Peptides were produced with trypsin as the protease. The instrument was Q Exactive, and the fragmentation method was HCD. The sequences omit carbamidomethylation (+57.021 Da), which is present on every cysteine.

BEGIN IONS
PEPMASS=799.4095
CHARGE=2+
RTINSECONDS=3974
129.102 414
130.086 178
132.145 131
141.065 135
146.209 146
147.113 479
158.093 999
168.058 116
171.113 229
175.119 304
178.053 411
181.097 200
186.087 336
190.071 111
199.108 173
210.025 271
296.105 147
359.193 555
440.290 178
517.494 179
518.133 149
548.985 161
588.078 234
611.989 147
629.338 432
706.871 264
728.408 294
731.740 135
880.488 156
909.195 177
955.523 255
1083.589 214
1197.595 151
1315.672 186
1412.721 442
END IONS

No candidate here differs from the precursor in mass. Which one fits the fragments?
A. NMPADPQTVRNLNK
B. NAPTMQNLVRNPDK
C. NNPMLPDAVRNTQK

NAPTMQNLVRNPDK, option B. Matched b and y ion counts: 1 for A, 10 for B and 1 for C.

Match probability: 99%
Assignments: {"158.093": "a2+", "359.193": "y3+", "147.113": "y1+", "1412.721": "y12+", "629.338": "y5+", "129.102": "y1-H2O+", "186.087": "b2+", "728.408": "y6+", "706.871": "y12++", "955.523": "y8+", "171.113": "int. PT-CO", "1083.589": "y9+", "181.097": "int. PT-H2O", "1315.672": "y11+", "130.086": "y1-NH3+", "199.108": "int. PT", "1197.595": "y10-NH3+"}